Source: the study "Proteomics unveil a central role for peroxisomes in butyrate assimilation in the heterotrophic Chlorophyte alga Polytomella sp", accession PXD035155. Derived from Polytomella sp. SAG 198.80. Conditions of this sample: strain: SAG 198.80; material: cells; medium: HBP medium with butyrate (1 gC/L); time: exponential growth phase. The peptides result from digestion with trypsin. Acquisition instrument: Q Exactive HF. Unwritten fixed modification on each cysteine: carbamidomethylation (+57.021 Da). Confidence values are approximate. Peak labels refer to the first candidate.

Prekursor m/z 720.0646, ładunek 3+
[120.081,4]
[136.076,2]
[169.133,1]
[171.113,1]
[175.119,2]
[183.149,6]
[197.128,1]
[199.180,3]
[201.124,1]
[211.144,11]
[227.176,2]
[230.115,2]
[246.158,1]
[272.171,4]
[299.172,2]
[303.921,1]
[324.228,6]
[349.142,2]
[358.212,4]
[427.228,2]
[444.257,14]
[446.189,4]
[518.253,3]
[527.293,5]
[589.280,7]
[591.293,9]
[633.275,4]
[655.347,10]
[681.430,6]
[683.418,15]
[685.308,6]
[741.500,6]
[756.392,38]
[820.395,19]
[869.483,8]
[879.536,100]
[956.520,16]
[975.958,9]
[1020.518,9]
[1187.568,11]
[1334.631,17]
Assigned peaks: {"y1 +R": 175.119, "y2 +A": 246.158, "y4 +PT": 444.257, "y5 +M[Oxidation]": 591.293, "y7 +TQ": 820.395, "y9 +SL": 1020.518, "b2 +LL": 227.176, "b3 +P": 324.228, "y4-NH3": 427.228, "y5-CH4SO": 527.293, "y8-CH4SO": 869.483, "y9-CH4SO": 956.520, "a2": 199.180, "Imm-F": 120.081}
Possible peptides:
1) LLPLLPLFCASLTQM[Oxidation]PTAR, probability 90%
PTMs: oxidation on M15; Chemical formula: C98H164N24O26S2; Monoisotopic mass: 2157.1690 Da; Share of listed intensity explained: 27%; Bonds covered: 8 of 18; Order taken from the database: L4-A10, S11-L12, T13-Q14, P16-T17